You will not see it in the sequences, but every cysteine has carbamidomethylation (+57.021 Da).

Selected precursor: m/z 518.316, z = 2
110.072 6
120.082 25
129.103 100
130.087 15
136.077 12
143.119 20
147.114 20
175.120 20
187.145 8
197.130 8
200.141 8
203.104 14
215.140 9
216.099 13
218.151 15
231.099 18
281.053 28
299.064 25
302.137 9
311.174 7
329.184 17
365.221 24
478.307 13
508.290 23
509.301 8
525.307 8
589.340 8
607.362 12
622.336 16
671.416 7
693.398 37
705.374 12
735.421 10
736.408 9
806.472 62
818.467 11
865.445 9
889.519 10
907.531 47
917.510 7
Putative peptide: KTISQLFAK, very strong, 99%
Calculated monoisotopic mass: 1034.6124 Da
Intensity explained: 54%
Bonds covered: 6 of 8
Fragment assignments: 120.082 [immonium F], 129.103 [y1-H2O], 130.087 [y1-NH3], 147.114 [y1], 187.145 [TI-CO internal], 197.130 [TI-H2O internal], 200.141 [y2-H2O], 215.140 [TI internal], 216.099 [SQ internal], 218.151 [y2], 311.174 [ISQ-H2O internal], 329.184 [ISQ internal], 365.221 [y3], 478.307 [y4], 589.340 [y5-NH3], 671.416 [b6], 693.398 [y6], 889.519 [b8], 907.531 [y8]

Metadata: The biological material was derived from Homo sapiens. The proteins had been digested by trypsin. Ions fragmented via HCD.